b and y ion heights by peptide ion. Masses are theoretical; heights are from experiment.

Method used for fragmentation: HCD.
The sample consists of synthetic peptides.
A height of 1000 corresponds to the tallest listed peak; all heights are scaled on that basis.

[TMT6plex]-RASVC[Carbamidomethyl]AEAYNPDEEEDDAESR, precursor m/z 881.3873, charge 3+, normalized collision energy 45
175.1190=400 y_1;
193.6393=30 b_1^2;
262.1510=820 y_2;
272.6739=80 b_3^2;
322.2081=50 b_4^2;
386.2713=150 b_1;
391.1936=70 y_3;
402.2234=660 b_5^2;
437.7419=320 b_6^2;
457.3084=20 b_2;
462.2307=780 y_4;
502.2632=1000 b_7^2;
537.7818=240 b_8^2;
544.3405=70 b_3;
577.2576=450 y_5;
619.3135=20 b_9^2;
643.4089=90 b_4;
676.3350=20 b_10^2;
692.2845=130 y_6;
803.4395=100 b_5;
821.3271=130 y_7;
874.4766=150 b_6;
950.3698=90 y_8;
1003.5192=450 b_7;
1074.5564=100 b_8;
1079.4124=130 y_9;
1194.4393=80 y_10;
1237.6196=20 b_9;
1291.4921=90 y_11;
1351.6626=40 b_10

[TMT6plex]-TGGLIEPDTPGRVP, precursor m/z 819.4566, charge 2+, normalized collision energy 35
116.0706=40 y_1;
215.1390=20 y_2;
331.2179=140 b_1;
371.2401=10 y_3;
388.2393=70 b_2;
428.2616=20 y_4;
445.2608=110 b_3;
525.3143=170 y_5;
558.3448=280 b_4;
626.3621=1000 y_6;
671.4290=280 b_5;
712.3907=410 b_12^2;
741.3890=30 y_7;
761.9250=100 b_13^2;
800.4716=570 b_6;
838.4418=370 y_8;
897.5243=20 b_7;
967.4843=90 y_9;
1012.5513=580 b_8;
1080.5684=60 y_10;
1113.5989=110 b_9;
1193.6525=20 y_11;
1250.6740=30 y_12;
1267.6731=10 b_11;
1307.6954=90 y_13

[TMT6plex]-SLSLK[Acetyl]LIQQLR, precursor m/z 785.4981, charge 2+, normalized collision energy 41
175.1190=590 y_1;
288.2030=110 y_2;
317.2022=690 b_1;
400.7576=270 b_5^2;
416.2616=90 y_3;
430.2863=340 b_2;
517.3184=520 b_3;
544.3202=170 y_4;
630.4024=340 b_4;
657.4042=160 y_5;
770.4883=240 y_6;
800.5079=1000 b_5;
913.5920=480 b_6;
940.5938=160 y_7;
1026.6760=240 b_7;
1140.7100=250 y_9;
1253.7939=160 y_10

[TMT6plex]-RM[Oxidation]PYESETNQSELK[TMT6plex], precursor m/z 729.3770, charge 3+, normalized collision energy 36
193.6393=50 b_1^2;
267.1570=50 b_2^2;
376.2757=800 y_1;
386.2713=90 b_1;
417.2502=20 y_5^2;
461.7363=80 b_5^2;
489.3598=710 y_2;
505.2523=20 b_6^2;
533.3067=20 b_2;
569.7737=120 b_7^2;
618.4024=530 y_3;
620.2975=80 b_8^2;
677.3190=140 b_9^2;
705.4344=1000 y_4;
741.3483=110 b_10^2;
784.8643=40 b_11^2;
833.4930=280 y_5;
849.3856=50 b_12^2;
905.9276=20 b_13^2;
922.4654=30 b_5;
947.5359=220 y_6;
1048.5836=130 y_7;
1138.5400=50 b_7;
1177.6262=50 y_8;
1264.6582=80 y_9;
1353.6306=20 b_9;
1653.8169=20 y_12

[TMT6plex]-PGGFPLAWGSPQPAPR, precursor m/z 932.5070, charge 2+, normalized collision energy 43
175.1190=329 y_1;
272.1717=316 y_2;
384.2444=355 b_2;
440.2616=658 y_4;
441.2659=1000 b_3;
588.3343=881 b_4;
665.3729=368 y_6;
685.3871=145 b_5;
752.4050=118 y_7;
798.4711=329 b_6;
809.4265=171 y_8;
869.5082=408 b_7;
995.5057=105 y_9;
1055.5875=66 b_8;
1066.5428=118 y_10;
1112.6090=66 b_9;
1199.6411=66 b_10;
1276.6797=263 y_12

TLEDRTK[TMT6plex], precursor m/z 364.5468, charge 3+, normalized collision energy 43
215.1390=320 b_2;
317.2159=580 y_3^2;
374.7294=440 y_4^2;
376.2757=1000 y_1;
439.2507=530 y_5^2;
477.3234=960 y_2;
495.7927=150 y_6^2

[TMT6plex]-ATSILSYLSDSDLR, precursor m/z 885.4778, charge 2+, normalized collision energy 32
175.1190=130 y_1;
288.2030=1000 y_2;
301.2073=160 b_1;
402.2550=90 b_2;
489.2870=110 b_3;
490.2620=270 y_4;
602.3711=180 b_4;
605.2889=20 y_5;
692.3210=40 y_6;
715.4551=170 b_5;
802.4872=110 b_6;
805.4050=40 y_7;
965.5505=70 b_7;
968.4683=40 y_8;
1055.5004=90 y_9;
1078.6345=80 b_8;
1165.6666=20 b_9;
1168.5845=90 y_10;
1280.6936=120 b_10;
1281.6685=110 y_11;
1368.7006=50 y_12;
1469.7482=60 y_13;
1482.7526=210 b_12;
1595.8365=20 b_13

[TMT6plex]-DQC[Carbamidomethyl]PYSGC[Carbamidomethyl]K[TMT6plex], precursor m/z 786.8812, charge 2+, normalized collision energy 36
345.1971=700 b_1;
376.2757=260 y_1;
473.2557=360 b_2;
536.3064=70 y_2;
593.3278=290 y_3;
633.2864=480 b_3;
680.3599=280 y_4;
843.4232=90 y_5;
893.4025=210 b_5;
940.4760=1000 y_6;
980.4345=70 b_6;
1100.5066=240 y_7;
1228.5652=290 y_8

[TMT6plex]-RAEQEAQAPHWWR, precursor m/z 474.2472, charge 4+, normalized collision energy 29
175.1190=90 y_1;
193.6393=10 b_1^2;
293.6791=70 b_3^2;
342.6719=110 y_4^2;
357.7084=40 b_4^2;
361.1983=160 y_2;
391.1983=310 y_5^2;
422.2297=160 b_5^2;
426.7168=50 y_6^2;
449.9037=260 b_10^3;
457.7483=370 b_6^2;
490.7461=20 y_7^2;
511.9302=40 b_11^3;
521.7776=960 b_7^2;
526.2646=70 y_8^2;
547.2776=560 y_3;
557.2961=1000 b_8^2;
573.9566=20 b_12^3;
586.3510=10 b_3;
590.7859=30 y_9^2;
605.8225=50 b_9^2;
654.8152=10 y_10^2;
674.3520=60 b_10^2;
684.3365=190 y_4;
781.3893=170 y_5;
852.4264=20 y_6;
914.4893=10 b_6;
1113.5850=10 b_8